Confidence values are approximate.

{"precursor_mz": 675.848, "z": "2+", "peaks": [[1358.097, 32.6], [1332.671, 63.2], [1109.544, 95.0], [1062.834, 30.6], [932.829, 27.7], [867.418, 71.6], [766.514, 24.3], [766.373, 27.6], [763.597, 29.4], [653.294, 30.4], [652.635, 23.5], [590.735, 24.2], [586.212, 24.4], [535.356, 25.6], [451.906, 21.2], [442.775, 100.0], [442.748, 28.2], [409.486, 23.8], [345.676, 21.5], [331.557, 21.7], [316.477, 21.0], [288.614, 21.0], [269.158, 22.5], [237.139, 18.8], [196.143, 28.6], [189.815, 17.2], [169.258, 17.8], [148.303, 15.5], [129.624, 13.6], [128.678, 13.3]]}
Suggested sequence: QLLETIFESDR
Certainty: fairly high
Molecular formula: C59H95N15O21 | Theoretical neutral mass: 1349.6827 Da | Cleavages seen: 4 of 10 | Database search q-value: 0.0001 | Measured neutral mass: 1349.681 Da
Interpreted peaks: 653.294 (y5), 766.373 (y6), 867.418 (y7), 1109.544 (y9)

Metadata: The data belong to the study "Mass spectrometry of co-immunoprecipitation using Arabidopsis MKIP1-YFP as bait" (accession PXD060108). The sample was prepared from Arabidopsis thaliana. Sample conditions: strain: Col-0; extract: anti-YFP co-immunoprecipitate. The protease here was trypsin. The instrument was Q Exactive. Where isotope peaks gave a fragment's charge, it was converted to its singly charged m/z.